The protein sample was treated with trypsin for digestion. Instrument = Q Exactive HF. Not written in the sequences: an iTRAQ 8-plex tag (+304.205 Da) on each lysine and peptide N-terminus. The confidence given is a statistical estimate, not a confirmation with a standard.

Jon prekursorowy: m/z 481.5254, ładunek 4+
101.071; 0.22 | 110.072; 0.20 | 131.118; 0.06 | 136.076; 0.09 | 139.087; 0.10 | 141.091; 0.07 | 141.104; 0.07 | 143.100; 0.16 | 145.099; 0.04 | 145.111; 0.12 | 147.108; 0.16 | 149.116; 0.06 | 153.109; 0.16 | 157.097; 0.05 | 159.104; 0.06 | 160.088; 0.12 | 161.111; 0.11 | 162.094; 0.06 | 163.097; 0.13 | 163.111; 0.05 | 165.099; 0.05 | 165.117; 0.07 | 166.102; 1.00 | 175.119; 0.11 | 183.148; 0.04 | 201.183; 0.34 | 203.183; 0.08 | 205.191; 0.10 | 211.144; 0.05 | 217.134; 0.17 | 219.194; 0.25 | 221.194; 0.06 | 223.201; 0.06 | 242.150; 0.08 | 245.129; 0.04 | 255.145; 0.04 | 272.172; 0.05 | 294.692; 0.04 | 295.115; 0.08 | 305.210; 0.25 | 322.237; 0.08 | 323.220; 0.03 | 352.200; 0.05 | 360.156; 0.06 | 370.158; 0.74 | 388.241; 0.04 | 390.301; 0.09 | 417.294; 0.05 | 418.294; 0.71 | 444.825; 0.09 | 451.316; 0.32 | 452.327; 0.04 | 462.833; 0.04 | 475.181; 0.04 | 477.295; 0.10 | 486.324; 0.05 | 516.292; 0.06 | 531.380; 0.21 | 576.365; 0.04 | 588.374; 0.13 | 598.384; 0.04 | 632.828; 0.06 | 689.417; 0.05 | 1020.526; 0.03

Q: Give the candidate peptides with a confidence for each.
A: ILQPFDDTTHK - 99%

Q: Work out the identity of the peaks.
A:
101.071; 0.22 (Q immonium) | 110.072; 0.20 (H immonium) | 131.118; 0.06 (?) | 136.076; 0.09 (?) | 139.087; 0.10 (?) | 141.091; 0.07 (?) | 141.104; 0.07 (?) | 143.100; 0.16 (?) | 145.099; 0.04 (?) | 145.111; 0.12 (?) | 147.108; 0.16 (?) | 149.116; 0.06 (?) | 153.109; 0.16 (?) | 157.097; 0.05 (?) | 159.104; 0.06 (?) | 160.088; 0.12 (?) | 161.111; 0.11 (?) | 162.094; 0.06 (?) | 163.097; 0.13 (?) | 163.111; 0.05 (?) | 165.099; 0.05 (?) | 165.117; 0.07 (?) | 166.102; 1.00 (?) | 175.119; 0.11 (?) | 183.148; 0.04 (?) | 201.183; 0.34 (?) | 203.183; 0.08 (?) | 205.191; 0.10 (?) | 211.144; 0.05 (?) | 217.134; 0.17 (?) | 219.194; 0.25 (?) | 221.194; 0.06 (?) | 223.201; 0.06 (?) | 242.150; 0.08 (?) | 245.129; 0.04 (?) | 255.145; 0.04 (?) | 272.172; 0.05 (?) | 294.692; 0.04 (y2^2) | 295.115; 0.08 (?) | 305.210; 0.25 (cleaved tag) | 322.237; 0.08 (?) | 323.220; 0.03 (?) | 352.200; 0.05 (?) | 360.156; 0.06 (internal PFD) | 370.158; 0.74 (?) | 388.241; 0.04 (?) | 390.301; 0.09 (a1) | 417.294; 0.05 (?) | 418.294; 0.71 (b1) | 444.825; 0.09 (?) | 451.316; 0.32 (y1) | 452.327; 0.04 (?) | 462.833; 0.04 (?) | 475.181; 0.04 (internal PFDD) | 477.295; 0.10 (?) | 486.324; 0.05 (?) | 516.292; 0.06 (?) | 531.380; 0.21 (b2) | 576.365; 0.04 (?) | 588.374; 0.13 (y2) | 598.384; 0.04 (?) | 632.828; 0.06 (y8^2) | 689.417; 0.05 (y3) | 1020.526; 0.03 (y6)

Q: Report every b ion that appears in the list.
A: b1 and b2.

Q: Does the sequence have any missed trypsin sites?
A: Count: 0.